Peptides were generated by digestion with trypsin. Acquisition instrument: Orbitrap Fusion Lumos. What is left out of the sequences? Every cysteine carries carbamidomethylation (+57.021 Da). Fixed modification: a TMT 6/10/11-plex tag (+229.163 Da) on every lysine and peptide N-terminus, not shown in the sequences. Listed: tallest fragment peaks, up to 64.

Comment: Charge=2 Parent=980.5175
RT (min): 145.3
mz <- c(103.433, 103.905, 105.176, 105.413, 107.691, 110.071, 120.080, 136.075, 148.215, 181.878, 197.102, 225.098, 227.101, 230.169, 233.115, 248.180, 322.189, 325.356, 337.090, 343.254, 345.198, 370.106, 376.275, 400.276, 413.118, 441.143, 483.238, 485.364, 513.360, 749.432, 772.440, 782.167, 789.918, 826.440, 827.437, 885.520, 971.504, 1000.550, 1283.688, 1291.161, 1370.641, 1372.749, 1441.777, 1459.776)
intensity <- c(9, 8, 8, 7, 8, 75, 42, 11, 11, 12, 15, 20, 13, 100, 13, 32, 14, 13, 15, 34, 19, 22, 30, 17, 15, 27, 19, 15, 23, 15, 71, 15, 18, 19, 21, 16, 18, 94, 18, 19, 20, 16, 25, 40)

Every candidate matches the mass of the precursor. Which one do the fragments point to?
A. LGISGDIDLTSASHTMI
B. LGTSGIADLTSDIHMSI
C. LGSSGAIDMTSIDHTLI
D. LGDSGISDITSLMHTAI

LGISGDIDLTSASHTMI, listed as A. Match counts for b and y ions: 8 for A, 2 for B, 2 for C and 3 for D.

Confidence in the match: 99%
Annotation:
343.254	b1
400.276	b2
513.360	b3
772.440	b6
885.520	b7
1000.550	b8
1372.749	b12
1459.776	b13
483.238	y4-H2O
1283.688	b11-H2O
1441.777	b13-H2O
789.918	b14-H2O^2
485.364	a3
971.504	p-H2O^2
197.102	internal SH-CO
225.098	internal SH
110.071	immonium H
230.169	whole tag